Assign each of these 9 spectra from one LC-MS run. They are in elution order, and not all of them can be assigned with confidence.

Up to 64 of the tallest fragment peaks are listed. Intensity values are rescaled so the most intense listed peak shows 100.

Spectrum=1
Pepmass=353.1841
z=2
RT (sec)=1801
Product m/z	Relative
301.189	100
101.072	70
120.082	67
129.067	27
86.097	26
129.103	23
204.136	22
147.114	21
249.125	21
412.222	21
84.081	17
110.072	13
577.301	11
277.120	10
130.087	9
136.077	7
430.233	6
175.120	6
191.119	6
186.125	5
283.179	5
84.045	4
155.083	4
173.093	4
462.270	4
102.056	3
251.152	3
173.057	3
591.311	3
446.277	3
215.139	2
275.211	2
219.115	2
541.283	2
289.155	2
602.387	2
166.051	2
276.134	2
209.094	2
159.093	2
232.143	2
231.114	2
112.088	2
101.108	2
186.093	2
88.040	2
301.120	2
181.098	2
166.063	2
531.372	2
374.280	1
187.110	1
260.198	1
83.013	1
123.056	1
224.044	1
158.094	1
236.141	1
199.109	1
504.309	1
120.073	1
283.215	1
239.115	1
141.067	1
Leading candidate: GAFEPGK
Estimated probability: 98%
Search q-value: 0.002; Protein's organism: Bombyx mori
Peak labels:
84.045,E-H2O immonium
84.081,K-NH3 immonium
101.072,a2
101.108,K immonium
102.056,E immonium
120.082,F immonium
129.067,b2
129.103,y1-H2O
130.087,y1-NH3
147.114,y1
155.083,int(PG)
186.125,y2-H2O
187.110,y2-NH3
191.119,int(AF-CO)
204.136,y2
219.115,int(AF)
249.125,int(FE-CO)
276.134,b3
277.120,int(FE)
283.179,y3-H2O
289.155,y5++
301.189,y3
412.222,y4-H2O
430.233,y4
577.301,y5

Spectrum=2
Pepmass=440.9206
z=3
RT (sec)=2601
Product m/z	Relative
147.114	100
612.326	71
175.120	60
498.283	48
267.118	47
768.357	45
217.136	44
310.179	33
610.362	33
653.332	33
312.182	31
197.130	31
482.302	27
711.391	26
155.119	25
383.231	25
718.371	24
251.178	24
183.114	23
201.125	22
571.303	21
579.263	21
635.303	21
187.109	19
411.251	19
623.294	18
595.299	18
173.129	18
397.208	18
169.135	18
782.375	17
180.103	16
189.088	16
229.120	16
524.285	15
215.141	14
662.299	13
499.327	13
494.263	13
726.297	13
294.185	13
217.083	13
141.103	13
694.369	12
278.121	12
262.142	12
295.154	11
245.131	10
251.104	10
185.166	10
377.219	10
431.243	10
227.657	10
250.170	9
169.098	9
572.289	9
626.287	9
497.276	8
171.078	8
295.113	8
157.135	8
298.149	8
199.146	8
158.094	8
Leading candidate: [Delta:H(2)C(2)]-IKDVQVNSVHR
Estimated probability: 90%
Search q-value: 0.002; Protein's organism: Bombyx mori
Peak labels:
158.094,y1-NH3
175.120,y1
183.114,b3-H2O++
251.178,b2-NH3
295.154,y2-NH3
298.149,y5-NH3++
312.182,y2
383.231,b3
411.251,y3
482.302,b4
498.283,y4
595.299,y5-NH3
610.362,b5
612.326,y5
694.369,y6-NH3
711.391,y6

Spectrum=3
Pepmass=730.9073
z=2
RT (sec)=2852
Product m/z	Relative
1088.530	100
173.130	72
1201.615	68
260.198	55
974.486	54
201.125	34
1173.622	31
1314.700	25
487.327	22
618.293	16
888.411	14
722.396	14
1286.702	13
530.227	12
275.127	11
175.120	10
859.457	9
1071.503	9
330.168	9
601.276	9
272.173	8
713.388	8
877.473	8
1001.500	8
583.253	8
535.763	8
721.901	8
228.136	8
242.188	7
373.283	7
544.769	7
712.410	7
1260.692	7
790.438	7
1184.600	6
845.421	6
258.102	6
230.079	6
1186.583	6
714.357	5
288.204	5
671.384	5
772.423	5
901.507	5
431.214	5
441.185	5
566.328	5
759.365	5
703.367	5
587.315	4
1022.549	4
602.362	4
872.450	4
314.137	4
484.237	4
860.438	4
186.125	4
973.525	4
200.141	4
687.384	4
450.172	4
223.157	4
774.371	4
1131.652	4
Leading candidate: no confident match

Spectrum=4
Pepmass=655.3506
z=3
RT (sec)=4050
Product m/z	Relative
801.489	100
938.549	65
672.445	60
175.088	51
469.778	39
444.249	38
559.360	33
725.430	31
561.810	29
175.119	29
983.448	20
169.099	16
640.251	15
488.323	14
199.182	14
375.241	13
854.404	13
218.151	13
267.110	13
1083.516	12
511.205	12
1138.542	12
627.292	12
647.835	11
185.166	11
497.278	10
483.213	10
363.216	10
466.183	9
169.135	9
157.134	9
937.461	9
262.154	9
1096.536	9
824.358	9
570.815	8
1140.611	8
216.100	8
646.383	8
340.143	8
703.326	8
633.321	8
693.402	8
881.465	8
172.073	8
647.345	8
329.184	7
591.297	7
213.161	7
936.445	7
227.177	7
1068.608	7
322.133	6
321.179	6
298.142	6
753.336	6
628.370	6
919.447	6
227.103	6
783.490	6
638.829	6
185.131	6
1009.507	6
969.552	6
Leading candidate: KAEPAPVSNDEVPAIPEAK isolated at M+2
Estimated probability: 90%
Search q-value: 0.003; Protein's organism: Bombyx mori
Peak labels:
218.151,y2
329.184,b3
363.216,y7++
444.249,y4
497.278,b5
628.370,y6
693.402,b7
725.430,y7
1009.507,b10
1138.542,b11

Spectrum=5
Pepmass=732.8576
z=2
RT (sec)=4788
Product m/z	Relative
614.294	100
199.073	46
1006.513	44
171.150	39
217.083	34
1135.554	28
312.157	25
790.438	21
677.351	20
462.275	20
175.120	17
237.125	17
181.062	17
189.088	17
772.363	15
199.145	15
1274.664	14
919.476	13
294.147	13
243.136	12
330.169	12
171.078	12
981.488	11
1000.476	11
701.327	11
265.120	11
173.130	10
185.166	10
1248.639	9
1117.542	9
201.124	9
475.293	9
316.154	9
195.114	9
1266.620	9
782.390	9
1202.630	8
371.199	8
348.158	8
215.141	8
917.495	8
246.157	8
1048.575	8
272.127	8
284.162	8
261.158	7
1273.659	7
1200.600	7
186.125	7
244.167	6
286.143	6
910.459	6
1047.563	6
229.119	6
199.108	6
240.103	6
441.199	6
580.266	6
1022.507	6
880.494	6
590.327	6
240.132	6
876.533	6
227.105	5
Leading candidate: [Acetyl]-SSLESELSDNTLK
Estimated probability: 80%
Alternative assignments: other - 20%
Peak labels:
189.088,a2
199.073,b2-H2O
217.083,b2
312.157,b3-H2O
316.154,int(LSD)
330.169,b3
441.199,b4-H2O
475.293,y4
677.351,y6
790.438,y7
919.476,y8
1006.513,y9
1117.542,y10-H2O
1135.554,y10
1248.639,y11

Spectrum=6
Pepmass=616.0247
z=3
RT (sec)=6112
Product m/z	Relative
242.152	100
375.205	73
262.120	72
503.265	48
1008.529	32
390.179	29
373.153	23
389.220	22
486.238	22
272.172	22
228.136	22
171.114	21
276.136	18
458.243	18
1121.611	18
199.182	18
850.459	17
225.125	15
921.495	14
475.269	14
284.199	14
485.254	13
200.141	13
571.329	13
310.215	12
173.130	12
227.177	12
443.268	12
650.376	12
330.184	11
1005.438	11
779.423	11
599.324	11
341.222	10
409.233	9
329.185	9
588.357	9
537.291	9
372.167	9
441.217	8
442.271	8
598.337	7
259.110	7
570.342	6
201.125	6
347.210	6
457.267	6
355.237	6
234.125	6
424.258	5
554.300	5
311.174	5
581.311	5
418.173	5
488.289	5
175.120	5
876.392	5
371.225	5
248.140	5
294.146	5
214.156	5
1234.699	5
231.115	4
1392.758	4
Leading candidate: TEVQVVAVKKILEDM[Oxidation]K
Estimated probability: 20%
Alternative assignments: LELQKLIEPAH[Carbamidomethyl]ELQK - 10%; other - 70%
More than one sequence is compatible with the scan.
Peak labels for the first candidate:
276.136,y2-H2O
294.146,y2
850.459,b15++

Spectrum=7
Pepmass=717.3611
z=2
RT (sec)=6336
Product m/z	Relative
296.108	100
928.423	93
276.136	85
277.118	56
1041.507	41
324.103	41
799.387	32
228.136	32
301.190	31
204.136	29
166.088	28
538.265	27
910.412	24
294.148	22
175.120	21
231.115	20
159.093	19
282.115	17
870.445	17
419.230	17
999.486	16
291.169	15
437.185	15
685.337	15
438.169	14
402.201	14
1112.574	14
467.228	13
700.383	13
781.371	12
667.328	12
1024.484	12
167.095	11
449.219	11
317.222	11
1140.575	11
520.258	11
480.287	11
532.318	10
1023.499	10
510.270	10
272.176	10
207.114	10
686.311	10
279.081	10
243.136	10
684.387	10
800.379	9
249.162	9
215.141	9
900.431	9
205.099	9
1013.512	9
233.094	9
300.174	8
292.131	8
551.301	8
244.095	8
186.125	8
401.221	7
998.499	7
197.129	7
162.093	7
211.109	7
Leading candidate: ELSHAFNEIVQF
Estimated probability: 99%
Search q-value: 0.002
Peak labels:
166.088,y1
215.141,a2
243.136,b2
276.136,y2-H2O
277.118,y2-NH3
294.148,y2
449.219,b4-H2O
467.228,b4
510.270,a5
520.258,b5-H2O
538.265,b5
667.328,b6-H2O
685.337,b6
781.371,b7-H2O
799.387,b7
900.431,a8
910.412,b8-H2O
928.423,b8
1013.512,a9
1023.499,b9-H2O
1024.484,b9-NH3
1041.507,b9
1112.574,a10
1140.575,b10

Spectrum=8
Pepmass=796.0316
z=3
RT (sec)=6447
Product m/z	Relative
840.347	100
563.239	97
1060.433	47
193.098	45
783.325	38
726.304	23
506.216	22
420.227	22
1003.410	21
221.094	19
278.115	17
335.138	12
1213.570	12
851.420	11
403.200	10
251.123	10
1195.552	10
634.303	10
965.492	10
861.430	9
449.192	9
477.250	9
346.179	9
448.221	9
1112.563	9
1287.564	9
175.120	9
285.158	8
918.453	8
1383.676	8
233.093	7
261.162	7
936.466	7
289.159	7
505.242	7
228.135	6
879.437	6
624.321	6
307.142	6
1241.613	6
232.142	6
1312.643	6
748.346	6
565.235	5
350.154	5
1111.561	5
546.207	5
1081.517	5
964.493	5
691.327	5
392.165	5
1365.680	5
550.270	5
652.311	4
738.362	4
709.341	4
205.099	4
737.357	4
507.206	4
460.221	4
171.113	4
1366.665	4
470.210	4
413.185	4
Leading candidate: no peptide assigned

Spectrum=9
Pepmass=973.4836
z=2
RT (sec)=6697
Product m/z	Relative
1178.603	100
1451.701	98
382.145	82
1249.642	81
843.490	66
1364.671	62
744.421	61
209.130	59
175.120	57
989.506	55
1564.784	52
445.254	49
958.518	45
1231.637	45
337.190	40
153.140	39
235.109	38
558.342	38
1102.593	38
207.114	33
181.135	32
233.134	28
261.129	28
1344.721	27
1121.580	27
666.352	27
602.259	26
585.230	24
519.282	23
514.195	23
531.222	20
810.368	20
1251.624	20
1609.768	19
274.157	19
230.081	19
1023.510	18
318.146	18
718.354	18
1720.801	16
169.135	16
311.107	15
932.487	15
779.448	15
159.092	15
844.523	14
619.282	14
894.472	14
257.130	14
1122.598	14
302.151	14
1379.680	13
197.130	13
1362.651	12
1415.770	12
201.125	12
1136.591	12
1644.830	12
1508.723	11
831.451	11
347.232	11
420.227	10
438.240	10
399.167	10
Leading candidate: [Delta:H(2)C(2)]-QFNDALELGTIVNASGDR
Estimated probability: 80%
Alternative assignments: other - 20%
Peak labels:
175.120,y1
274.157,a2
302.151,b2
399.167,b3-NH3
514.195,b4-NH3
531.222,b4
585.230,b5-NH3
602.259,b5
619.282,y6
718.354,y7
932.487,y9
989.506,y10
1102.593,y11
1231.637,y12
1344.721,y13
1415.770,y14
1644.830,y16

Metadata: Organism(s): Bombyx mori. Protease for the digest: trypsin. The measurements used Orbitrap Exploris 480 as the mass spectrometer and HCD for fragmentation.